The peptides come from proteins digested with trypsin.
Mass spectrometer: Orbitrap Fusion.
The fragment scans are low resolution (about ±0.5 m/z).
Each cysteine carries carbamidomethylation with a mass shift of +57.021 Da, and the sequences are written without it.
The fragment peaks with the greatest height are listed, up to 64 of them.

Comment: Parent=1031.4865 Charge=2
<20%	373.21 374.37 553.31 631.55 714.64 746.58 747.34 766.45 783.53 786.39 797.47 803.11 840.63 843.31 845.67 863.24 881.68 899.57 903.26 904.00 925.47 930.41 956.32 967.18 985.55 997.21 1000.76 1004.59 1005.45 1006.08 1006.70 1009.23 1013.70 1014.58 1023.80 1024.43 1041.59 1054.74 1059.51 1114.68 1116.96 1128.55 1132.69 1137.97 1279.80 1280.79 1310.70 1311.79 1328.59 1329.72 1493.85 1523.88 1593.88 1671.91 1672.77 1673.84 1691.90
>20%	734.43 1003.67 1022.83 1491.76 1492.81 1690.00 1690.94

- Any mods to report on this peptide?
  None.

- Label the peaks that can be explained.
  1022.83 -> precursor-H2O(2+), 1690.94 -> y15 13C, 1690.00 -> y15, 1491.76 -> y13, 1003.67 -> y9, 1492.81 -> y13 13C, 734.43 -> y6, 1279.80 -> y11, 1671.91 -> b15-H2O or y15-H2O, 1004.59 -> y9 13C, 1328.59 -> b12, 746.58 -> y13(2+), 845.67 -> y15(2+) or b15(2+), 373.21 -> b3 or y3, 967.18 -> y17(2+), 553.31 -> b5-H2O, 1041.59 -> b9-H2O, 903.26 -> y16(2+), 1132.69 -> y10, 1280.79 -> y11 13C, 1329.72 -> b12 13C, 631.55 -> y11-H2O(2+), 766.45 -> b7-NH3, 783.53 -> b7, 1114.68 -> y10-H2O, 1059.51 -> b9, 985.55 -> y9-H2O, 1310.70 -> b12-H2O, 1311.79 -> b12-H2O 13C, 1128.55 -> a10, 930.41 -> b8

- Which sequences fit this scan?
  EKDPTPDFEPGDFTLPEK - 99%

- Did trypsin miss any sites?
  missed=1; after K2.

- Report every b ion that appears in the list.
  b7, b8, b9 and b12.

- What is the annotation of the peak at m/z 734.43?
  m/z 734.43 = y6; the last 6 residues (FTLPEK), charge 1+.

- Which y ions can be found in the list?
  y6, y9, y10, y11, y13, y15, y16 and y17.